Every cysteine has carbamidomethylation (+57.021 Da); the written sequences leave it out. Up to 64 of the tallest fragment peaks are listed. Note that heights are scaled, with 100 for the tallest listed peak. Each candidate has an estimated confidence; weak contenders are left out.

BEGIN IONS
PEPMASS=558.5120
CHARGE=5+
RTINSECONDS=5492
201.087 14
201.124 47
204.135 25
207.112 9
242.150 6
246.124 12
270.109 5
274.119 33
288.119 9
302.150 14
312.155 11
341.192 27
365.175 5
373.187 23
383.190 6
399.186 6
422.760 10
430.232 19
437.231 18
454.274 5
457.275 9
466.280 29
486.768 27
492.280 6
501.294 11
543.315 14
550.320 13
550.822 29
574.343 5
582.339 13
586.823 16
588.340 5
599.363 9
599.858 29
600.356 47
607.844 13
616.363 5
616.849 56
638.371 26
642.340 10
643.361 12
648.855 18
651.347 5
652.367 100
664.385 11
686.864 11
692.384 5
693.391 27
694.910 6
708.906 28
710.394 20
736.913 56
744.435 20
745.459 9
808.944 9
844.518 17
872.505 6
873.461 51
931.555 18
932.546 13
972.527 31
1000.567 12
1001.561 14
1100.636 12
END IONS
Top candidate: LQVRPLHSPFGALAESIVYQQLHGK, 99%
Modifications: none | Chemical formula: C128H202N36O34 | Error: +1.9 ppm | Explained intensity: 61% | Cleavages seen: 17 of 24 | From protein: DNA-3-methyladenine glycosylase II (MXAN_1556, Q1DC15) | Protein positions: 42-66 | Protein's organism: Myxococcus xanthus | Order not fixed by the main ion series: L1-Q2, V3-H7, P9-F10, G24-K25
Matched peaks:
b12^2 652.37
b11^2 616.85
y7 873.46
internal-SI 201.12
y8 972.53
b8^2 466.28
b13^2 708.91
y3 341.19
y8^2 486.77
y2 204.14
internal-PFGA 373.19
y6 710.39
b14^2 744.44
y7^2 437.23
b8 931.56
b7 844.52
y10^2 586.82
internal-PFG 302.15
y9^2 543.32
internal-AE 201.09
y5 582.34
b11-H2O^2 607.84
b12-H2O^2 643.36
y12^2 686.86
y11-H2O^2 642.34
b7^2 422.76
b15^2 808.94
internal-AES 288.12
b8-H2O^2 457.28
b2 242.15
y4 454.27
internal-AES-H2O 270.11
b10^2 588.34
y11^2 651.35

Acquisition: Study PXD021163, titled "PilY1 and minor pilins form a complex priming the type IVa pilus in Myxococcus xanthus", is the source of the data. Organism: Myxococcus xanthus DK 1622. Recorded for this sample: strain: DK1622 derivative. Proteolysis: trypsin. Recorded on Q Exactive.